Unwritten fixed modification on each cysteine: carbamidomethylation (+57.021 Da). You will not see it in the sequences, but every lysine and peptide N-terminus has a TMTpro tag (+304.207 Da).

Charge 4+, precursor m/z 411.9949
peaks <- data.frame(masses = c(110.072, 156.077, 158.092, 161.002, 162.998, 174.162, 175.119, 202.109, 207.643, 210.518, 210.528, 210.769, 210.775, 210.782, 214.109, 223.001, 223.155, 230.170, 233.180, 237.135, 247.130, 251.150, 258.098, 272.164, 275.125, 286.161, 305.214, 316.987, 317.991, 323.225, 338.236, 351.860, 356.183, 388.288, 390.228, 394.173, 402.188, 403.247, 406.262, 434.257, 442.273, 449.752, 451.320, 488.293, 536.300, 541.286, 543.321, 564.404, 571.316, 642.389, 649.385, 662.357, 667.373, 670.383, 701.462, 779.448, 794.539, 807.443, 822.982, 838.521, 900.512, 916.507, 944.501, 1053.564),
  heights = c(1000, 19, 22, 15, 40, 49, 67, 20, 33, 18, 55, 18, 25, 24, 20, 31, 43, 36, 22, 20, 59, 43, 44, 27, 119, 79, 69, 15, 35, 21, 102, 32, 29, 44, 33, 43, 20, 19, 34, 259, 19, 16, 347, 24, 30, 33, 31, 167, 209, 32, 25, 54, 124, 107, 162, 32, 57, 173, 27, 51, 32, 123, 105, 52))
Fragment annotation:
y1	451.320
y2	564.404
y3	701.462
y4	838.521
y5++	488.293
b1	434.257
b2	571.316
b2++	286.161
b3	670.383
b4	807.443
b5	944.501
b6++	541.286
a1	406.262
a2	543.321
a3	642.389
a4	779.448
a5	916.507
p++	822.982
int. HL-CO	223.155
int. HV	237.135
int. HH-CO	247.130
int. HL	251.150
int. HH	275.125
imm H	110.072
cleaved tag	305.214
Peptide matches:
* EHVHHHLK	confident, 99%
Modifications: only the fixed ones; Chemical formula: C62[13C]14H119N19[15N]4O17; Precursor error: -0.0 ppm; Explained intensity: 71%; Bonds covered: 7 of 7; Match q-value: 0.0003; Source protein: peptidyl-tRNA hydrolase (PTRHD1, A0A9F2WA24); Neutral mass: 1643.950 Da; Order not shown by the fragments: none

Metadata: Sampled organism(s): Python bivittatus. Conditions of this sample: material: heart ventricle tissue; mixed: pooled feeding timepoints (TMT multiplex). Protease for the digest: trypsin. The experiment used Q Exactive HF-X as its mass spectrometer. Fragment peaks have been charge-reduced to 1+ wherever their charge could be determined.